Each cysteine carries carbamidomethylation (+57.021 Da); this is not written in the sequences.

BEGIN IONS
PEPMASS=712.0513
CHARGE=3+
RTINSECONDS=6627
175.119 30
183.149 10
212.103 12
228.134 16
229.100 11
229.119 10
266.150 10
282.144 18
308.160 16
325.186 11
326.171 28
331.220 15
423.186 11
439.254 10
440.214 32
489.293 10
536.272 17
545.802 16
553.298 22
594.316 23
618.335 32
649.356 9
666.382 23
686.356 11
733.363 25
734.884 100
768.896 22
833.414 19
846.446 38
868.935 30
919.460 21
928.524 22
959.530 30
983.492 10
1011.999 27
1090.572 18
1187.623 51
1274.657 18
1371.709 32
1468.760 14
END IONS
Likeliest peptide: NPLDLLPPSPMILDEWKR - very high, 99%
Monoisotopic mass: 2133.1292 Da
Share of listed intensity explained: 75%
Neutral mass: 2133.132 Da
Stretches of unproven order: N1-P2, W16-K17
Interpreted peaks: y1 (175.119); b2 (212.103); internal PM (229.100); internal LD (229.119); internal PPS (282.144); b3-17 (308.160); b3 (325.186); internal PLD (326.171); b4-17 (423.186); internal PLDL (439.254); b4 (440.214); y3 (489.293); b5-17 (536.272); b5 (553.298); y9^2 (594.316); y4 (618.335); b6-17 (649.356); b6 (666.382); y11^2 (686.356); y5 (733.363); y12^2 (734.884); y6 (846.446); y7 (959.530); y8 (1090.572); y9 (1187.623); y10 (1274.657); y11 (1371.709); y12 (1468.760)

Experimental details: The sample analysed here came from Cajanus cajan. Sample details: material: leaf. Proteins were subjected to digestion with trypsin. The instrument in this experiment was Q Exactive HF.